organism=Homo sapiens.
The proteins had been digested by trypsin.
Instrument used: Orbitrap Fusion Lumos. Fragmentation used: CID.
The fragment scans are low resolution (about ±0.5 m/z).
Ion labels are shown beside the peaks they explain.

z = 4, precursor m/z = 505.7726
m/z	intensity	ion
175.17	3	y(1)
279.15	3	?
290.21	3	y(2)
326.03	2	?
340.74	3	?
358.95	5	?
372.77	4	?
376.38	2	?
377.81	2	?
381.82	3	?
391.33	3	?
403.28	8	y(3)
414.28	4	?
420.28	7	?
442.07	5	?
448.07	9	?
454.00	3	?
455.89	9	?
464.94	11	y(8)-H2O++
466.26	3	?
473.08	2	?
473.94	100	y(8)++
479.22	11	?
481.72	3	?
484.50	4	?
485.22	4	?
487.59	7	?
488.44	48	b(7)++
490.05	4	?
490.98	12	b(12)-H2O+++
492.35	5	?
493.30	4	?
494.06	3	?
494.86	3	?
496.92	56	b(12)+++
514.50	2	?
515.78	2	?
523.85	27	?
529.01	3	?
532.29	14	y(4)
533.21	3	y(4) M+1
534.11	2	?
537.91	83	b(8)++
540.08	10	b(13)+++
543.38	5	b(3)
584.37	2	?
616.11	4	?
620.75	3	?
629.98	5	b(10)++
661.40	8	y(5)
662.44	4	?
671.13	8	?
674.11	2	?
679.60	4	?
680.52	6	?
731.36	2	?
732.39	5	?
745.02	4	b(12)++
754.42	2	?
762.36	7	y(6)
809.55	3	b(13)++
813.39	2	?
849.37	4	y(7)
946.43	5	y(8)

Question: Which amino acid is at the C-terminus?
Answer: Arginine, written R.

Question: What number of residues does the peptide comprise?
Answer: 16 residues.

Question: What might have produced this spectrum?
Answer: (tmt)-SLLHGTHVPSTEEIDR (prob. 99%)

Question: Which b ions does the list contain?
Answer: b3, b7, b8, b10, b12 and b13.

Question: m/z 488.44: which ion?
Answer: The signal at m/z 488.44 corresponds to b(7)++, namely the first 7 residues (SLLHGTH), charge 2+.

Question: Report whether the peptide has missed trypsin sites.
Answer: None.

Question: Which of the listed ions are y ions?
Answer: y1, y2, y3, y4, y5, y6, y7 and y8.